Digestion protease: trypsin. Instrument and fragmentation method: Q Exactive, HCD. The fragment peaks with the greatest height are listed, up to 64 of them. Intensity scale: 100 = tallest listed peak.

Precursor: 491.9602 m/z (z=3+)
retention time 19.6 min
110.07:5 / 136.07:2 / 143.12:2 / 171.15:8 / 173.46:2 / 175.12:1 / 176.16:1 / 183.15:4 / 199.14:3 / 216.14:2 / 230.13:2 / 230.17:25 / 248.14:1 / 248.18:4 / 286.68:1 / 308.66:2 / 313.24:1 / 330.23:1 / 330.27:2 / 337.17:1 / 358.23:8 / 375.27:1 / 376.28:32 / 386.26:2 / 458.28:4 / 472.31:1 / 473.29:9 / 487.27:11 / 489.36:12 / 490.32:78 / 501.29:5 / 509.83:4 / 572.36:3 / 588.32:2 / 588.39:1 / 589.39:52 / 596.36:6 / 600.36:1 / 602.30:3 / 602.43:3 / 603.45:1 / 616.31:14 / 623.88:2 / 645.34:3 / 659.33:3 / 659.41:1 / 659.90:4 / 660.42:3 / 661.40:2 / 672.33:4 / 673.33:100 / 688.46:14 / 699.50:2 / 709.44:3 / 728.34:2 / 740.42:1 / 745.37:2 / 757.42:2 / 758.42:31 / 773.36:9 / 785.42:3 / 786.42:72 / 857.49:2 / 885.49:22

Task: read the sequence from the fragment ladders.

The precursor is at m/z 491.9602, its charge is 3+, and its neutral mass is 1472.859 Da.

y series read C-terminus first; origin at water plus a proton (19.018):
y1 376.28: +357.26 = K(+229.16)
y2 490.32: +114.04 = N
y3 589.39: +99.07 = V
y4 688.46: +99.07 = V
Step from the final y ion to the whole peptide (MH+): 785.41 = an unassigned stretch

b series | from N-terminus | start H+ (1.007):
b1 358.23: +357.22 = Q with the terminal +229.16
b2 487.27: +129.04 = E
b3 616.31: +129.04 = E
b4 673.33: +57.02 = G
b5 786.42: +113.09 = L/I
b6 885.49: +99.07 = V
From the last b ion to the whole peptide (MH+, less water): 570.37 = an unassigned stretch

The match is the peptide [TMT6plex]-QEEGIVVNK[TMT6plex]. Its calculated mass is 1472.860 Da. Note that the steps do not separate L from I.

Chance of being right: 99%
What each peak is:
- VV-CO internal, 171.15
- VV internal, 199.14
- whole tag, 230.17
- y(3)-NH3++, 286.68
- a(1), 330.23
- b(1), 358.23
- y(1), 376.28
- y(2)-H2O, 472.31
- y(2)-NH3, 473.29
- b(2), 487.27
- y(2), 490.32
- y(3)-NH3, 572.36
- a(3), 588.32
- y(3), 589.39
- b(3), 616.31
- a(4), 645.34
- b(4), 673.33
- y(4), 688.46
- a(5), 758.42
- b(5), 786.42
- a(6), 857.49
- b(6), 885.49